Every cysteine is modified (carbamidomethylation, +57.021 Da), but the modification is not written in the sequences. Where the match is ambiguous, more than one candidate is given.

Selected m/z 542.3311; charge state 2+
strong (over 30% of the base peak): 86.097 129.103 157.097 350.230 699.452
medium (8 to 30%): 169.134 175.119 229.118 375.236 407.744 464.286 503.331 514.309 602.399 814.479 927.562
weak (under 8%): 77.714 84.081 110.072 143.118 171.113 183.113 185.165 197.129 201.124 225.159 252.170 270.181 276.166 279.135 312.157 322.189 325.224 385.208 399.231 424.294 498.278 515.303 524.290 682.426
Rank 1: GVIDPVKVTR (very strong, 99%)
Modifications: none
Chemical formula: C48H86N14O14
Precursor mass error: +2.6 ppm
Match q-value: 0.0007
Protein match: Chaperonin GroEL (groL, A0ABY6IDB0)
Residues: 492-501
Annotation: imm K-NH3 at 84.081, imm L/I at 86.097, a2+ at 129.103, b2+ at 157.097, int PV-CO at 169.134, y1+ at 175.119, int VT-H2O at 183.113, int PV at 197.129, int VT at 201.124, int ID at 229.118, b3-H2O+ at 252.170, b3+ at 270.181, y2+ at 276.166, int DPV at 312.157, int PVK at 325.224, y6++ at 350.230, y3+ at 375.236, b4+ at 385.208, y7-NH3++ at 399.231, y7++ at 407.744, int PVKV at 424.294, y8++ at 464.286, y4+ at 503.331, y5+ at 602.399, y6-NH3+ at 682.426, y6+ at 699.452, y7+ at 814.479, y8+ at 927.562

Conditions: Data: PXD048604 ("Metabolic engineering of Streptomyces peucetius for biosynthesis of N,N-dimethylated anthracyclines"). The biological source of the sample is Streptomyces peucetius subsp. caesius. Cleaved with trypsin. Acquisition details: instrument Q Exactive HF, fragmentation HCD.